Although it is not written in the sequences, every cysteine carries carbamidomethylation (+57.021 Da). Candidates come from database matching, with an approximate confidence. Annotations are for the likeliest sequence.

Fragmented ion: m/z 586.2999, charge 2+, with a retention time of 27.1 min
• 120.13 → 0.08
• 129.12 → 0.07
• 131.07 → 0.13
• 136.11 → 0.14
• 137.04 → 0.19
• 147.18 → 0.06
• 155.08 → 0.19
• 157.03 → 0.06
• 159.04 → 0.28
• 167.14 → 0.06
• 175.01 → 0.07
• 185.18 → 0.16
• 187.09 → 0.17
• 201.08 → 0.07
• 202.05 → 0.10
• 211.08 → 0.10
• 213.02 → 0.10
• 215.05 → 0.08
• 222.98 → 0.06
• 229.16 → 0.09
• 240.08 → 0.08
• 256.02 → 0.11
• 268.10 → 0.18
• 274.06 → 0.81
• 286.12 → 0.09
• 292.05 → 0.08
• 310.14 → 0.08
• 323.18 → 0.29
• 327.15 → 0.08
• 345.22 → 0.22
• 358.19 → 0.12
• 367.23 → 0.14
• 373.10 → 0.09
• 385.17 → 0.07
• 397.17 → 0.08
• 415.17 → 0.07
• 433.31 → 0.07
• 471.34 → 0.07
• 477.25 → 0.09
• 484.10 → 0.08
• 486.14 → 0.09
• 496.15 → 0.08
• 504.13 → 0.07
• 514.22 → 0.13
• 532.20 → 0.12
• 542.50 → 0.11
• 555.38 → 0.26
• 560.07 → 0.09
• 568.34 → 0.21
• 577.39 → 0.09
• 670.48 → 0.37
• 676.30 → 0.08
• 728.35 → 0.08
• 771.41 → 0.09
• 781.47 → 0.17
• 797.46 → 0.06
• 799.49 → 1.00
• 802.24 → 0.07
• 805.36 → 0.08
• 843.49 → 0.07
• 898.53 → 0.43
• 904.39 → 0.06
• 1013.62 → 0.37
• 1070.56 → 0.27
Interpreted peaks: 155.08 y1 +K(+8); 268.10 y2 +L; 367.23 y3 +V; 555.38 y5 +ST; 670.48 y6 +D; 799.49 y7 +E; 898.53 y8 +V; 1013.62 y9 +D; 1070.56 y10 +G; 159.04 b2 +TG; 274.06 b3 +D; 373.10 b4 +V; 805.36 b8; 904.39 b9 +V; 137.04 y1-H2O; 781.47 y7-H2O; 256.02 b3-H2O; 484.10 b5-H2O; 131.07 a2; 345.22 a4; 577.39 precursor-H2O^2
Proposed peptide: TGDVEDSTVLK(+8) (prob. 0.99)
Monoisotopic mass: 1170.5859 Da | Precursor mass error: -0.6 ppm | Intensity explained: 57% | Protein: FAS-associated factor 1 (FAF1, Q9UNN5) | Measured neutral mass: 1170.585 Da

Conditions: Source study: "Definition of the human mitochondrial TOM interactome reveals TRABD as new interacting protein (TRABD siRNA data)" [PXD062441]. The sample was sourced from Homo sapiens. The sample: strain: HEK293 Flp-In T-REx; material: whole cell lysate; medium: SILAC DMEM high glucose with 10% dialyzed FBS; time: 72 h after siRNA transfection; silac mix: TRABD siRNA versus non-targeting siRNA. Proteolytic enzyme: trypsin. Which instrument and fragmentation? Orbitrap Ascend and HCD. Low-resolution MS/MS; allow 0.5 m/z on fragment masses.